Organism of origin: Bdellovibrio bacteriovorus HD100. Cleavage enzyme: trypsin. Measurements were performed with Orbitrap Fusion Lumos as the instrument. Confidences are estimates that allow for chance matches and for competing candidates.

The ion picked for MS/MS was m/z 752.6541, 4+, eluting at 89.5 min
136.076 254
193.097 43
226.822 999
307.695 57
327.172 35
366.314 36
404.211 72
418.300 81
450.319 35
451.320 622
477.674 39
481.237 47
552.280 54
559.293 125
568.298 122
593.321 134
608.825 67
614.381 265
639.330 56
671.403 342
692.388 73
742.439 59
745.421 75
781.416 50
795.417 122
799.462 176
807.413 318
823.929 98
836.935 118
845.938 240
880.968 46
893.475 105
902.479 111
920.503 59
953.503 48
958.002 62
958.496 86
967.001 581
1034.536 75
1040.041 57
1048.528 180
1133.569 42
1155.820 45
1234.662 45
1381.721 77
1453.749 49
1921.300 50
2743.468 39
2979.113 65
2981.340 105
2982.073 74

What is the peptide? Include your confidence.
[TMTpro]-SSNVDLNTVFAHTIEYIGAGYK[TMTpro]
Estimated confidence: 99%
Other candidates: n/a

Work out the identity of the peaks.
136.08 -> immonium Y; 307.70 -> y2^2; 451.32 -> y1; 481.24 -> int(HTIE); 593.32 -> b3; 614.38 -> y2; 671.40 -> y3; 692.39 -> b4; 742.44 -> y4; 795.42 -> b12^2; 799.46 -> y5; 807.41 -> b5; 836.94 -> b13-18^2; 845.94 -> b13^2; 893.48 -> b14-18^2; 902.48 -> b14^2; 920.50 -> b6; 958.00 -> b15-18^2; 958.50 -> b15-17^2; 967.00 -> b15^2; 1034.54 -> b7; 1048.53 -> b16^2; 1234.66 -> b9; 1381.72 -> b10

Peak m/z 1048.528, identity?
Ion b16^2 is the peak at m/z 1048.528: the first 16 residues (SSNVDLNTVFAHTIEY), charge 2+.